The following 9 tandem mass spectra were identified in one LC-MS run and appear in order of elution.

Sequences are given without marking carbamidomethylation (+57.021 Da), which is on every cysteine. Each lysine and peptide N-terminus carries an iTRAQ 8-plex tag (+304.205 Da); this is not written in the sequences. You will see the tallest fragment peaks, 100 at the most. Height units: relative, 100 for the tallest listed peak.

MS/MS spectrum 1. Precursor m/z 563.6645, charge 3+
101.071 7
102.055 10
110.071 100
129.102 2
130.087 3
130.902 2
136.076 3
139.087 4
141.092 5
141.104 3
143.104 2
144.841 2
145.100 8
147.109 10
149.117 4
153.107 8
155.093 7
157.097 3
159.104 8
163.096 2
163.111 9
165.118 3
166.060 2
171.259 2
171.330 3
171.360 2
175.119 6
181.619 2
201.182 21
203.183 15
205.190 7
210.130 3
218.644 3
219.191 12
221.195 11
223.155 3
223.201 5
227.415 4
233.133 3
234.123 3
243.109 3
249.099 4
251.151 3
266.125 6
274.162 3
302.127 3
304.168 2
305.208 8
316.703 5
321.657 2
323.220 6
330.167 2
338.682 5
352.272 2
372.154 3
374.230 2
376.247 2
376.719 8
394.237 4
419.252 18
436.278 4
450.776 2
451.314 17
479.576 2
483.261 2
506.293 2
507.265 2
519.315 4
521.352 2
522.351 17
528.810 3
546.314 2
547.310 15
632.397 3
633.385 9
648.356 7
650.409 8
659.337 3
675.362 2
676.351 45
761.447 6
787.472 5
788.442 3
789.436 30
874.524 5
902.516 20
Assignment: NQELLHQAK (high)
Modifications: only the fixed ones
Bonds covered: 8 of 8
Labelled peaks:
  101.071 Imm-Q
  102.055 Imm-E
  110.071 Imm-H
  266.125 HQ internal
  305.208 whole tag
  394.237 y4 2+
  419.252 b1
  450.776 y5 2+
  451.314 y1
  519.315 a2
  522.351 y2
  547.310 b2
  632.397 y3-H2O
  633.385 y3-NH3
  648.356 a3
  650.409 y3
  676.351 b3
  787.472 y4
  789.436 b4
  874.524 a5
  902.516 b5

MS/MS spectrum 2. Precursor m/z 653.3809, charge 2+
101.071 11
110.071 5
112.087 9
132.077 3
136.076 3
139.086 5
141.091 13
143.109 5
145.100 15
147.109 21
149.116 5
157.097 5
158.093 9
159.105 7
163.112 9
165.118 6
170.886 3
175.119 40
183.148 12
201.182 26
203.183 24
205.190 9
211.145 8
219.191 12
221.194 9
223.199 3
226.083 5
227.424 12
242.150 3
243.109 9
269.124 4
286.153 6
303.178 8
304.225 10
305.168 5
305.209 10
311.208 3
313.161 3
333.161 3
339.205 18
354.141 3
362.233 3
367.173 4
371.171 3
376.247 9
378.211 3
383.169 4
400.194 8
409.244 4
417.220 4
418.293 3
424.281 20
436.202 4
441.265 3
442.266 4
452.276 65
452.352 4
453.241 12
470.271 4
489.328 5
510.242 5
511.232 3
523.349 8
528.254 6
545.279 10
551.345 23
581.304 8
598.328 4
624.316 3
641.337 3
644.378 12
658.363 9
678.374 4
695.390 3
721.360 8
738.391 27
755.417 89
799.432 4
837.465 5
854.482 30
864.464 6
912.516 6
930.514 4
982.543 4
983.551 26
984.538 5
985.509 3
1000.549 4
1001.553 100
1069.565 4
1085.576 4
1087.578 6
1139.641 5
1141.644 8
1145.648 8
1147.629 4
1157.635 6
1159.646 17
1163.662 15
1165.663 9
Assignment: FVPLQNQR (high)
Modifications: only the fixed ones
Bonds covered: 7 of 7
Labelled peaks:
  101.071 Imm-Q
  112.087 Imm-R-NH3
  158.093 y1-NH3
  175.119 y1
  286.153 y2-NH3
  303.178 y2
  339.205 PLQ internal
  378.211 y6 2+
  400.194 y3-NH3
  417.220 y3
  424.281 a1
  452.276 b1
  523.349 a2
  528.254 y4-NH3
  545.279 y4
  551.345 b2
  581.304 PLQNQ internal
  641.337 y5-NH3
  644.378 prec-H2O 2+
  658.363 y5
  738.391 y6-NH3
  755.417 y6
  837.465 y7-NH3
  854.482 y7

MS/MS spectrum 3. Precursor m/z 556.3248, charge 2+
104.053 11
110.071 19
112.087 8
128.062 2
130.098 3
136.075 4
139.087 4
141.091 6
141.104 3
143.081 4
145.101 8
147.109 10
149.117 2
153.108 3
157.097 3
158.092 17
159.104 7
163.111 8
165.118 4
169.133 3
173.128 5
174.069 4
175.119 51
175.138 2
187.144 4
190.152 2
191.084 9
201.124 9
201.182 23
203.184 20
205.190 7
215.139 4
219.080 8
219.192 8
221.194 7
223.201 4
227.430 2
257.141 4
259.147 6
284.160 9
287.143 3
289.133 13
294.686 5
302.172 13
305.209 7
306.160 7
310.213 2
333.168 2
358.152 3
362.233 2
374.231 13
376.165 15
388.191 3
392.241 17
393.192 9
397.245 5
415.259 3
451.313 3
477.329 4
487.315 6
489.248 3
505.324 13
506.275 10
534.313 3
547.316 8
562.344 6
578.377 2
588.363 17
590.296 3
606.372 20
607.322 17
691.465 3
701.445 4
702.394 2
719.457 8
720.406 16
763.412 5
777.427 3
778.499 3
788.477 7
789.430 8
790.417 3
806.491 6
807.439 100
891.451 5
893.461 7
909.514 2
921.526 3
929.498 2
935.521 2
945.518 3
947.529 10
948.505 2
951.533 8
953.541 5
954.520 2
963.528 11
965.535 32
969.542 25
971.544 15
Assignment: SLTLSMR (high)
Modifications: only the fixed ones
Bonds covered: 6 of 6
Labelled peaks:
  104.053 Imm-M
  112.087 Imm-R-NH3
  158.092 y1-NH3
  175.119 y1
  284.160 TLS-H2O internal
  289.133 y2-NH3
  302.172 TLS internal
  306.160 y2
  376.165 y3-NH3
  392.241 b1
  393.192 y3
  477.329 a2
  487.315 b2-H2O
  489.248 y4-NH3
  505.324 b2
  506.275 y4
  547.316 prec-H2O 2+
  578.377 a3
  588.363 b3-H2O
  590.296 y5-NH3
  606.372 b3
  607.322 y5
  691.465 a4
  701.445 b4-H2O
  702.394 y6-H2O
  719.457 b4
  720.406 y6
  778.499 a5
  788.477 b5-H2O
  806.491 b5

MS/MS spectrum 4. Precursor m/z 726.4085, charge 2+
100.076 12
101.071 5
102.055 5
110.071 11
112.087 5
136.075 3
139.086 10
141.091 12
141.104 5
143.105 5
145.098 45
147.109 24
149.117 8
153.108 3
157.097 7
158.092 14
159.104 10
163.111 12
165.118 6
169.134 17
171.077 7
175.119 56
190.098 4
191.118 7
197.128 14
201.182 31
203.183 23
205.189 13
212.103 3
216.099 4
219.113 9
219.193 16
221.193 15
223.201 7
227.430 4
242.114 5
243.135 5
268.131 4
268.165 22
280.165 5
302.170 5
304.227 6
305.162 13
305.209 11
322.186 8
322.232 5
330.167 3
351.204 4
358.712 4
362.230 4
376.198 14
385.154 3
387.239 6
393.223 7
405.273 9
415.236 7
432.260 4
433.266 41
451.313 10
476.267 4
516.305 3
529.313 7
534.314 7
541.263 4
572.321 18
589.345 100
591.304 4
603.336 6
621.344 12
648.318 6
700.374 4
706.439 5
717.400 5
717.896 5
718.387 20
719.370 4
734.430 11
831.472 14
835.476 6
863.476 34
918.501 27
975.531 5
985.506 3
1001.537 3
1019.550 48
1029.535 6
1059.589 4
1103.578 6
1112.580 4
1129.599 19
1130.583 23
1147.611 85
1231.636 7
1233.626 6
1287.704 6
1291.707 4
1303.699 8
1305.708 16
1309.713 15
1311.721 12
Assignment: QTSLEPVAFR (high)
Modifications: only the fixed ones
Bonds covered: 8 of 9
Labelled peaks:
  101.071 Imm-Q
  102.055 Imm-E
  112.087 Imm-R-NH3
  158.092 y1-NH3
  175.119 y1
  268.165 PVA internal
  302.170 TSL internal
  305.162 y2-NH3
  322.186 y2
  330.167 SLE internal
  376.198 y3-NH3
  393.223 y3
  405.273 a1
  415.236 PVAF internal
  433.266 b1
  516.305 b2-H2O
  534.314 b2
  572.321 y5-NH3
  589.345 y5
  603.336 b3-H2O
  621.344 b3
  700.374 y6-H2O
  706.439 a4
  717.400 prec-H2O 2+
  717.896 prec-NH3 2+
  718.387 y6
  734.430 b4
  831.472 y7
  835.476 a5
  863.476 b5
  918.501 y8
  1001.537 y9-H2O
  1019.550 y9
  1059.589 b7

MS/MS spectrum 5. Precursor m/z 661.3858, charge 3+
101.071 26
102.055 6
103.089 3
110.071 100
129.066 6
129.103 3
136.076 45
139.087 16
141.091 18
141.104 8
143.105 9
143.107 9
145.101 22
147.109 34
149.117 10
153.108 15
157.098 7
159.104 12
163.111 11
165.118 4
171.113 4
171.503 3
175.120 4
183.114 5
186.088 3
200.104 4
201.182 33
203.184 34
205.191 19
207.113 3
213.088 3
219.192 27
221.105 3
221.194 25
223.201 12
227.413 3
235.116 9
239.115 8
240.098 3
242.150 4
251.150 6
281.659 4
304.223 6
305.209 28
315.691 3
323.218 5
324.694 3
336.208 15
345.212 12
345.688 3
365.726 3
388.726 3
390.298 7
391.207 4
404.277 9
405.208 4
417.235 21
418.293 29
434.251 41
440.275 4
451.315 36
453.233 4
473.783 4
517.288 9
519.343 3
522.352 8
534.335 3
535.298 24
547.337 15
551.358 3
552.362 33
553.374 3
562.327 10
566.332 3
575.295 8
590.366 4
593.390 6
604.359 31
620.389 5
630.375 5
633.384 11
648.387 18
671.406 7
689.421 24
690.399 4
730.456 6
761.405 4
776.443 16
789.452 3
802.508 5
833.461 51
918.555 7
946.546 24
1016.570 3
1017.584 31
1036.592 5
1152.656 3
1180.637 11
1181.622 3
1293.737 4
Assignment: ETLQGLAYLHTK (high)
Modifications: only the fixed ones
Bonds covered: 11 of 11
Labelled peaks:
  101.071 Imm-Q
  102.055 Imm-E
  110.071 Imm-H
  136.076 Imm-Y
  171.113 GL internal
  186.088 QG internal
  239.115 HT internal
  242.150 LQ internal
  251.150 LH internal
  305.209 whole tag
  336.208 y3-H2O 2+
  345.212 y3 2+
  405.208 GLAY internal
  434.251 b1
  451.315 y1
  517.288 b2-H2O
  535.298 b2
  552.362 y2
  566.332 y7-H2O 2+
  620.389 a3
  630.375 b3-H2O
  648.387 b3
  671.406 y3-H2O
  689.421 y3
  776.443 b4
  802.508 y4
  833.461 b5
  918.555 a6
  946.546 b6
  1017.584 b7
  1036.592 y6
  1152.656 a8
  1180.637 b8
  1293.737 b9

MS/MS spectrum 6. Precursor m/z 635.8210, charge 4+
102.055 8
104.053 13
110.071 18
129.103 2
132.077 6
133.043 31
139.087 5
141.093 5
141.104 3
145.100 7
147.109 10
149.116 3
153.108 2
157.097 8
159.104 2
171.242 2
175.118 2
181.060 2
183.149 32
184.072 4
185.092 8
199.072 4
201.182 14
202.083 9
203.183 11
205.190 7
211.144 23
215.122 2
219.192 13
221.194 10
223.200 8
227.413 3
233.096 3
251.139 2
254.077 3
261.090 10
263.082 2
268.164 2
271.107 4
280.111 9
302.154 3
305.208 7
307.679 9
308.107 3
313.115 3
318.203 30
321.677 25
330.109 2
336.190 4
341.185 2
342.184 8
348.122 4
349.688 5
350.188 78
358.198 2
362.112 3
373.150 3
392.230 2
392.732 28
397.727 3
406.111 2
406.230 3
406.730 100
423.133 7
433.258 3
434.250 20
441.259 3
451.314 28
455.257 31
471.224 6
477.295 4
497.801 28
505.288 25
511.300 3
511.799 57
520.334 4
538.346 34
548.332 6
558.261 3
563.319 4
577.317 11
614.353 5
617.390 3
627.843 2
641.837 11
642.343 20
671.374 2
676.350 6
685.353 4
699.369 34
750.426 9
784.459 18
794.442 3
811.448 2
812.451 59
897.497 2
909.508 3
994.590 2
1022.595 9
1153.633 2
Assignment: EAHGLPIMESNCFDPSK (high)
Modifications: only the fixed ones
Bonds covered: 15 of 16
Labelled peaks:
  102.055 Imm-E
  104.053 Imm-M
  110.071 Imm-H
  133.043 Imm-C(cam)
  157.097 PS-CO internal
  183.149 LP-CO internal
  184.072 SN-H2O internal
  185.092 PS internal
  202.083 SN internal
  211.144 LP internal
  233.096 ME-CO internal
  261.090 ME internal
  268.164 GLP internal
  305.208 whole tag
  318.203 y3 2+
  321.677 b3 2+
  330.109 MES-H2O internal
  341.185 b4-H2O 2+
  342.184 PIM internal
  348.122 MES internal
  350.188 b4 2+
  362.112 SNC internal
  397.727 b5-H2O 2+
  406.730 b5 2+
  423.133 CFD internal
  434.250 b1
  451.314 y1
  455.257 b6 2+
  471.224 PIME internal
  477.295 a2
  505.288 b2
  511.799 b7 2+
  520.334 y2-H2O
  538.346 y2
  577.317 b8 2+
  614.353 a3
  617.390 y3-H2O
  641.837 b9 2+
  642.343 b3
  671.374 a4
  676.350 b10-H2O 2+
  685.353 b10 2+
  699.369 b4
  750.426 y4
  784.459 a5
  794.442 b5-H2O
  812.451 b5
  897.497 y5
  909.508 b6
  994.590 a7
  1022.595 b7
  1153.633 b8

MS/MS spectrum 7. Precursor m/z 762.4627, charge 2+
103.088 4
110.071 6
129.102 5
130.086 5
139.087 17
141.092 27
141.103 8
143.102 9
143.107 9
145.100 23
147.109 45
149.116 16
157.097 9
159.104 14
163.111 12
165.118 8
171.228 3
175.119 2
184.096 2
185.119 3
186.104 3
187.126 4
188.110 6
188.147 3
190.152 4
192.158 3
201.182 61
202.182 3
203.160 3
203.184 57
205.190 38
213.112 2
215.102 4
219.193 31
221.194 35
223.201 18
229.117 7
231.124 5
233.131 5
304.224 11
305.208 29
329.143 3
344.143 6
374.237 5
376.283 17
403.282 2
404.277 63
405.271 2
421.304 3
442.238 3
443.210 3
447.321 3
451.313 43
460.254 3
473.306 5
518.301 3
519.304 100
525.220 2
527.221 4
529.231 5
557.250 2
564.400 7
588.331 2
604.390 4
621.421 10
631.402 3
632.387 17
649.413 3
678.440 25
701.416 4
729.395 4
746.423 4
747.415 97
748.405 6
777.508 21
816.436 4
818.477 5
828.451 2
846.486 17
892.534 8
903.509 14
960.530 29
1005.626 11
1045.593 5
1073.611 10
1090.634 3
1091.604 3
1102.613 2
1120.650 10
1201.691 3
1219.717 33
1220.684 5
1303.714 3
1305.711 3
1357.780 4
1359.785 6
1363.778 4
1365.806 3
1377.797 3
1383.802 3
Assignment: VDLDVGGLK (high)
Modifications: only the fixed ones
Bonds covered: 8 of 8
Organism: Capra hircus
Labelled peaks:
  129.102 VG-CO internal
  157.097 VG internal
  215.102 DV internal
  229.117 DL internal
  329.143 DVGG internal
  344.143 DLD internal
  376.283 a1
  404.277 b1
  443.210 DLDV internal
  451.313 y1
  519.304 b2
  564.400 y2
  604.390 a3
  621.421 y3
  632.387 b3
  678.440 y4
  729.395 b4-H2O
  747.415 b4
  777.508 y5
  846.486 b5
  892.534 y6
  903.509 b6
  960.530 b7
  1005.626 y7
  1073.611 b8
  1120.650 y8

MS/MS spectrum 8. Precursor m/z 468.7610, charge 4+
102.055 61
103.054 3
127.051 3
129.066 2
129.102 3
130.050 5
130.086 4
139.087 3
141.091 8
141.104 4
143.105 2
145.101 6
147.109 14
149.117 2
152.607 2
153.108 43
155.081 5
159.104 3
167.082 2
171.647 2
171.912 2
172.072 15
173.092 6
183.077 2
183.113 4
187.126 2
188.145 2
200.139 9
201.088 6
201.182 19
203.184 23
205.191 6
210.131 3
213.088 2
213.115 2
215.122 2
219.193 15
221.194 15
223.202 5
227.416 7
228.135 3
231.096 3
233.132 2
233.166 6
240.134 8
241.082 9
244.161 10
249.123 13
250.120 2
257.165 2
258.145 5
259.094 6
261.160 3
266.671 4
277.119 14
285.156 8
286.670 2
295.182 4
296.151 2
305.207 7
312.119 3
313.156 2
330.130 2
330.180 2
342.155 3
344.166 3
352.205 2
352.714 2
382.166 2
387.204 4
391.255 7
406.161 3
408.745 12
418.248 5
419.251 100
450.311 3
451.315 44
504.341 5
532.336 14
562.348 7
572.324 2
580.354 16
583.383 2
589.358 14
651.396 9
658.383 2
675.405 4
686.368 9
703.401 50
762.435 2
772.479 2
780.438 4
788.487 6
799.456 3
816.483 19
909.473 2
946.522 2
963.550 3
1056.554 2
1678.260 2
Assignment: NIGNLFEEAEK (high)
Modifications: only the fixed ones
Bonds covered: 10 of 10
Organism: Capra hircus
Labelled peaks:
  102.055 Imm-E
  285.156 IGN internal
  312.119 EEA-H2O internal
  330.130 EEA internal
  391.255 a1
  406.161 FEE internal
  419.251 b1
  451.315 y1
  504.341 a2
  532.336 b2
  562.348 y2-H2O
  572.324 b3-NH3
  580.354 y2
  589.358 b3
  651.396 y3
  675.405 a4
  686.368 b4-NH3
  703.401 b4
  762.435 y4-H2O
  780.438 y4
  788.487 a5
  799.456 b5-NH3
  816.483 b5
  909.473 y5
  946.522 b6-NH3
  963.550 b6
  1056.554 y6

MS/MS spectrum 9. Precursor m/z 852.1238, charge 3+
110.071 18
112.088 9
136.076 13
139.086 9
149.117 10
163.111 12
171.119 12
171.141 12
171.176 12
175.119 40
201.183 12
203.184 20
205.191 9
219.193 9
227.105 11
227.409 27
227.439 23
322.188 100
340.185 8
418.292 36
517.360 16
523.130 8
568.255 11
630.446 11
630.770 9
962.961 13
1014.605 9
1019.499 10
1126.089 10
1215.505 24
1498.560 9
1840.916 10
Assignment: LVLPELTLRPGGASYDMDFR (fairly high)
Modifications: only the fixed ones
Bonds covered: 7 of 19
Organism: Capra hircus
Labelled peaks:
  112.088 Imm-R-NH3
  136.076 Imm-Y
  175.119 y1
  322.188 y2
  340.185 LPE internal
  418.292 b1
  517.360 b2
  568.255 y4
  630.446 b3
  962.961 y17 2+
  1019.499 y18 2+
  1215.505 y11

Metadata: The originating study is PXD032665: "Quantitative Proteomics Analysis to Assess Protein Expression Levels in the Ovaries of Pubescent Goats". The sample originates from Capra hircus. The sample: strain: Anhui white goat; material: ovary; itraq mix: prepubertal and pubertal ovaries. The proteins had been digested by trypsin. MS/MS acquired on Q Exactive HF.